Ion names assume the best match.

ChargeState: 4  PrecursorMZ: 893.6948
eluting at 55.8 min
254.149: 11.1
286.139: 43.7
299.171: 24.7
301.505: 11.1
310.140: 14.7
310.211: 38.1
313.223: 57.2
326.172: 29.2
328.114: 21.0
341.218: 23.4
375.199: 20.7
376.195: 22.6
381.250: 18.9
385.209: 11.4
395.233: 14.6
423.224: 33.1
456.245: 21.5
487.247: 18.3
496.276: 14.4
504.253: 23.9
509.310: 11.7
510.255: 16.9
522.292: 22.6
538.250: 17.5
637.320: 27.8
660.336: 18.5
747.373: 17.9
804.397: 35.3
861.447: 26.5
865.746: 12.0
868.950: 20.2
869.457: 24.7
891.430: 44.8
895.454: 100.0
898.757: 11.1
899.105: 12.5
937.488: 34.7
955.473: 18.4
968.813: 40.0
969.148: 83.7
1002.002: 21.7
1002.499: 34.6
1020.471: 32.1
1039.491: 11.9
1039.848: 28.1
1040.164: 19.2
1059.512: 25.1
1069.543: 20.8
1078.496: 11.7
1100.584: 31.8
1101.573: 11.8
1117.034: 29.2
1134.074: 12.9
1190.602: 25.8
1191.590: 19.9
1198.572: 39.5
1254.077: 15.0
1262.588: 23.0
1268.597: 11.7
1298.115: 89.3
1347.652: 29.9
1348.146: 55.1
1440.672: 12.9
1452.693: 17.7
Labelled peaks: {"y3": 375.199, "y7": 861.447, "y10": 1100.584, "y17(2+)": 868.950, "y18(2+)": 937.488, "y19(2+)": 1002.002, "y20(2+)": 1059.512, "y21(2+)": 1117.034, "y22(2+)": 1198.572, "y23(2+)": 1262.588, "y24(2+)": 1298.115, "y24(3+)": 865.746, "y25(2+)": 1347.652, "y25(3+)": 898.757, "y27(2+)": 1452.693, "y27(3+)": 968.813, "y29(3+)": 1039.491, "b4": 341.218, "b5": 456.245, "y23-NH3(2+)": 1254.077, "b8-H2O": 747.373, "a4": 313.223, "internal GID": 286.139, "internal VAQ": 299.171, "internal PDP": 310.140, "internal PLV": 310.211, "internal IDP": 326.172, "internal DPD": 328.114, "internal PLVA": 381.250, "internal VGID": 385.209, "internal PDPL": 423.224, "internal PLVAQ": 509.310, "internal PDPLV": 522.292, "y17(2+)+i": 869.457, "y27(3+)+i": 969.148, "y19(2+)+i": 1002.499, "y25(2+)+i": 1348.146}
ID: AVGIDPDPLVAQYDDEHGGRPAPTPAAPLFEAER
Confidence: 0.90
Chemical formula: C158H239N43O52
Error: +3.4 ppm
Explained intensity: 64%
Residues whose order the peaks leave open: A1-I4, P6-D7, P8-L9, G18-T24, P25-A27, P28-E31, A32-R34

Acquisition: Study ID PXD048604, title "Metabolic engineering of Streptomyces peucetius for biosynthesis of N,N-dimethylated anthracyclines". The material is from Streptomyces peucetius subsp. caesius. The protein sample was treated with trypsin for digestion. Instrument: Q Exactive HF, HCD.